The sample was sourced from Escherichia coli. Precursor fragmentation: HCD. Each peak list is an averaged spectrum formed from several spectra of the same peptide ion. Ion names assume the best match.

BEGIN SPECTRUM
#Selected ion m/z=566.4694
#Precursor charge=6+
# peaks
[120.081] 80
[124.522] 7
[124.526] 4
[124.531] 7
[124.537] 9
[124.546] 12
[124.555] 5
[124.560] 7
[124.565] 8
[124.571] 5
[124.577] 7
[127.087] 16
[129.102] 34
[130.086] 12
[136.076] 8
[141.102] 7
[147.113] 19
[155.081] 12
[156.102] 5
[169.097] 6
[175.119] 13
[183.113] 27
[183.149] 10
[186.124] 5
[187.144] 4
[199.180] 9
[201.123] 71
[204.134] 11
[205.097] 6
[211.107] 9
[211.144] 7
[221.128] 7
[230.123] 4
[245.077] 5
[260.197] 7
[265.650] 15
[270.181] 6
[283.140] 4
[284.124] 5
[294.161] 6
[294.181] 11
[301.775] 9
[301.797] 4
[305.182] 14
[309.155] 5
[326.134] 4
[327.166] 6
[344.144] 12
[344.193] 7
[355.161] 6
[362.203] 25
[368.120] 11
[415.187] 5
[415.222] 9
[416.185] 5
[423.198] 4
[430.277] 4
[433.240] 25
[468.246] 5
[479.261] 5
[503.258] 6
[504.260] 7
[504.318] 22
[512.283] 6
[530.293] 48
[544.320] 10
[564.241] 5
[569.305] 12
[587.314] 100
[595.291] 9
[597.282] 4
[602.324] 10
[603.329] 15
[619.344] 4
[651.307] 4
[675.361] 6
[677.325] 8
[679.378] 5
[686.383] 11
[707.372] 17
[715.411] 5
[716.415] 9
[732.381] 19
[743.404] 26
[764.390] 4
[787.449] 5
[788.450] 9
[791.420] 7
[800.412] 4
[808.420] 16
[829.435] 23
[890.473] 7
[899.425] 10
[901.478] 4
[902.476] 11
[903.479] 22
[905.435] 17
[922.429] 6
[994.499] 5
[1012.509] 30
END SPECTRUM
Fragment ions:
m/z 147.113: y(1)
m/z 204.134: y(2)
m/z 305.182: y(3)
m/z 362.203: y(4)
m/z 433.240: y(5)
m/z 530.293: y(6)
m/z 265.650: y(6)(2+)
m/z 587.314: y(7)
m/z 294.161: y(7)(2+)
m/z 686.383: y(8)
m/z 743.404: y(9)
m/z 890.473: y(10)
m/z 903.479: b(24)(3+)
m/z 129.102: y(1)-H2O
m/z 130.086: y(1)-NH3
m/z 186.124: y(2)-H2O
m/z 344.193: y(4)-H2O
m/z 512.283: y(6)-H2O
m/z 569.305: y(7)-H2O
m/z 211.144: b(4)-NH3(2+)
m/z 283.140: internal-GPAG
m/z 327.166: internal-PAGT
m/z 368.120: internal-DHD
m/z 479.261: internal-ILDH
m/z 120.081: imm(F)
m/z 136.076: imm(Y)
Ranked matches:
* VIKPRTPN(deam)QAQYIAN(deam)ILDHDITFGVGPAGTGK: very likely
Modified residues: deamidation on N8 and deamidation on N15
Molecular formula: C152H241N41O47
Bond coverage: 10 of 31
Protein: PhoH-like protein (ybeZ, P0A9K3)
Order not shown by the fragments: V1-T22